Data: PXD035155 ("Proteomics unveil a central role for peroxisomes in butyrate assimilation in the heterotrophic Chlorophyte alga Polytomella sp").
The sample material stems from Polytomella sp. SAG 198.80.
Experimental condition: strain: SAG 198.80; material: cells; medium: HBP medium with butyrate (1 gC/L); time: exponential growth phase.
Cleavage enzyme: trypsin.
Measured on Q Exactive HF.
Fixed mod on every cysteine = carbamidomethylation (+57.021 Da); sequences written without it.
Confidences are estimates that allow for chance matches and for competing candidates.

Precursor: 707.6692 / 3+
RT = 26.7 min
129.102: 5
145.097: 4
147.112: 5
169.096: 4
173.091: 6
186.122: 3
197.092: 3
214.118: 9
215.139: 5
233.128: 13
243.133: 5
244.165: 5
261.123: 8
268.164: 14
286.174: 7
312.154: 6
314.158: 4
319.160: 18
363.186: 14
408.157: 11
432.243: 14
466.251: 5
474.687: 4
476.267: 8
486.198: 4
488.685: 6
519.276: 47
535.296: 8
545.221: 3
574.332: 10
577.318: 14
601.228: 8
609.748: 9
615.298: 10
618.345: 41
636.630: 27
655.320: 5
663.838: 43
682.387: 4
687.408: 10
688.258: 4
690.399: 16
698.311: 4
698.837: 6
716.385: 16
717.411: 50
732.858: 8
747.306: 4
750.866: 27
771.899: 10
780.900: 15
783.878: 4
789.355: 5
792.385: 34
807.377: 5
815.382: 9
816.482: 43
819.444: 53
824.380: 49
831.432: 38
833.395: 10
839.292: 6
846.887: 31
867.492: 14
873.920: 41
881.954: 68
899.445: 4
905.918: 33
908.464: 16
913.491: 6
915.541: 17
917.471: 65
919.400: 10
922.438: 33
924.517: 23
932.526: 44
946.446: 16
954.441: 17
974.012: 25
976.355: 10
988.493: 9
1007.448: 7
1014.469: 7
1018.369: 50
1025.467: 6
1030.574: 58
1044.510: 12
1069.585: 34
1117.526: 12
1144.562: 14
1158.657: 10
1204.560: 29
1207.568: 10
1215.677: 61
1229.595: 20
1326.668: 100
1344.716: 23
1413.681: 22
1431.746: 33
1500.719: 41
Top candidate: LESVPEMQYDAEKEVEPK
Probability: 0.90
Mods: none; Theoretical neutral mass: 2119.9984 Da; Mass error: -5.9 ppm; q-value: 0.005; Measured neutral mass: 2119.986 Da; Stretches of unproven order: L1-E2, S3-V4, P5-E6, M7-Q8, D10-E16
Ions assigned:
| m/z | ion |
|---|---|
| 129.102 | y1-H2O |
| 147.112 | y1 |
| 215.139 | a2 |
| 243.133 | b2 |
| 244.165 | y2 |
| 312.154 | b3-H2O |
| 655.320 | b6 |
| 789.355 | y13-H2O++ |
| 846.887 | y14++ |
| 1044.510 | y9 |
| 1207.568 | y10 |